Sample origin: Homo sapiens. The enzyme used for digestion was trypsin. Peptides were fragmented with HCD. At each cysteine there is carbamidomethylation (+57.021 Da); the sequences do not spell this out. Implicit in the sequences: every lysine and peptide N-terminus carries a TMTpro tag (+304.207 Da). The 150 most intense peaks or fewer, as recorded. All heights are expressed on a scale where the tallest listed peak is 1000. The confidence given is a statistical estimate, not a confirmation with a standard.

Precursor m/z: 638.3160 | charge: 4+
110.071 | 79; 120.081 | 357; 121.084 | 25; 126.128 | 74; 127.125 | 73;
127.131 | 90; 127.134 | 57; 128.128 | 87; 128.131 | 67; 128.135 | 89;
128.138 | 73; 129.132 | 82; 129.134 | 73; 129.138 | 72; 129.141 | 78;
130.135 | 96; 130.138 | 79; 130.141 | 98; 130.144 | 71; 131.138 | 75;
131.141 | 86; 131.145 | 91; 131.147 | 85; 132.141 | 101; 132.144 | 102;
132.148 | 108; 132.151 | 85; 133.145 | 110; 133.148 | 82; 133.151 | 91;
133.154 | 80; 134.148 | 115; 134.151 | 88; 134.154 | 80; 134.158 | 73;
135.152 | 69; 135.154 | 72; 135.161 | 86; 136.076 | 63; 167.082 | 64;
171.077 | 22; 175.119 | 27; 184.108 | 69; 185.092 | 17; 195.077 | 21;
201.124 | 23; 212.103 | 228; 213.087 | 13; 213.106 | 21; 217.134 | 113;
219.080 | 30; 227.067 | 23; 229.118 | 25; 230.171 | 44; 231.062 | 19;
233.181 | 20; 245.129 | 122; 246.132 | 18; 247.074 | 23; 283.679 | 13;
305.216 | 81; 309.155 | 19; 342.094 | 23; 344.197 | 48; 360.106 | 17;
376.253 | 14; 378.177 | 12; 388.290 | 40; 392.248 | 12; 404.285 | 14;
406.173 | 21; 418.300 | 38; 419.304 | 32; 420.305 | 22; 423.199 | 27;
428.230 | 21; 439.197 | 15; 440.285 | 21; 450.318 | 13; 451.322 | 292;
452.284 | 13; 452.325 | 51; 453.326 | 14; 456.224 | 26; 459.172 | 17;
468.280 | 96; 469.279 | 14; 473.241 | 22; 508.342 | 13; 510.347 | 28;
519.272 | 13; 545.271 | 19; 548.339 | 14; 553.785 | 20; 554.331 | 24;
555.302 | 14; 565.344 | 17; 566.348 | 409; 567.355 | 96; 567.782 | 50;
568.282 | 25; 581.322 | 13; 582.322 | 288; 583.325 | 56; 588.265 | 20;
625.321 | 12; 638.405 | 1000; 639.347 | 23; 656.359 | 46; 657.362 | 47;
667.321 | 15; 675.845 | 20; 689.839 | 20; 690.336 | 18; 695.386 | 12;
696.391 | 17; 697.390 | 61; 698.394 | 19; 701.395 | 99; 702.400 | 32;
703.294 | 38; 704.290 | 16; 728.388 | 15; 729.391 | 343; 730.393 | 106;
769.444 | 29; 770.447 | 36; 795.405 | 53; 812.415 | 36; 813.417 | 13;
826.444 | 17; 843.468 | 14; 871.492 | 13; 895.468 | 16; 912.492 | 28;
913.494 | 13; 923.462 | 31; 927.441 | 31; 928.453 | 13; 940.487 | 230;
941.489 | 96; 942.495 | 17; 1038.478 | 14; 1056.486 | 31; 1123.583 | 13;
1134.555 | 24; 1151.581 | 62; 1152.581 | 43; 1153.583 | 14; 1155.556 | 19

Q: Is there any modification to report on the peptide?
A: None.

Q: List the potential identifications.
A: YNFPNPNPFVEDDMDK
Confidence in the match: 99%
Other possibilities: none

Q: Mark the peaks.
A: 451.322 y1, 566.348 y2, 283.679 y2^2, 697.390 y3, 812.415 y4, 927.441 y5, 1056.486 y6, 1155.556 y7, 456.224 y13^4, 468.280 b1, 582.322 b2, 729.391 b3, 826.444 b4, 940.487 b5, 1151.581 b7, 548.339 y2-H2O, 1038.478 y6-H2O, 923.462 b5-NH3, 1134.555 b7-NH3, 440.285 a1, 554.331 a2, 701.395 a3, 912.492 a5, 1123.583 a7, 184.108 internal PN-CO, 201.124 internal VE-CO, 212.103 internal PN, 217.134 internal FP-CO, 219.080 internal DM-CO, 229.118 internal VE, 231.062 internal DD, 245.129 internal FP, 247.074 internal DM, 309.155 internal PNP, 342.094 internal EDD-H2O, 344.197 internal PFV, 360.106 internal EDD, 423.199 internal PNPN, 459.172 internal VEDD, 473.241 internal PFVE, 588.265 internal PFVED, 667.321 internal PNPNPF, 703.294 internal PFVEDD, 120.081 F immonium, 136.076 Y immonium, 305.216 tag ion, 126.128 reporter, 127.125 reporter, 127.131 reporter, 127.134 reporter, 128.128 reporter, 128.131 reporter, 128.135 reporter, 128.138 reporter, 129.132 reporter, 129.134 reporter, 129.138 reporter, 129.141 reporter, 130.135 reporter, 130.138 reporter, 130.141 reporter, 130.144 reporter, 131.138 reporter, 131.141 reporter, 131.145 reporter, 131.147 reporter, 132.141 reporter, 132.144 reporter, 132.148 reporter, 132.151 reporter, 133.145 reporter, 133.148 reporter, 133.151 reporter, 133.154 reporter, 134.148 reporter, 134.151 reporter, 134.154 reporter, 134.158 reporter, 135.152 reporter, 135.154 reporter, 135.161 reporter, 121.084 F immonium 13C, 213.106 internal PN 13C, 246.132 internal FP 13C, 452.325 y1 13C, 453.326 y1 13C2, 469.279 b1 13C, 567.355 y2 13C, 583.325 b2 13C, 698.394 y3 13C, 702.400 a3 13C, 730.393 b3 13C, 813.417 y4 13C, 913.494 a5 13C, 928.453 y5 13C, 941.489 b5 13C, 942.495 b5 13C2, 1152.581 b7 13C, 1153.583 b7 13C2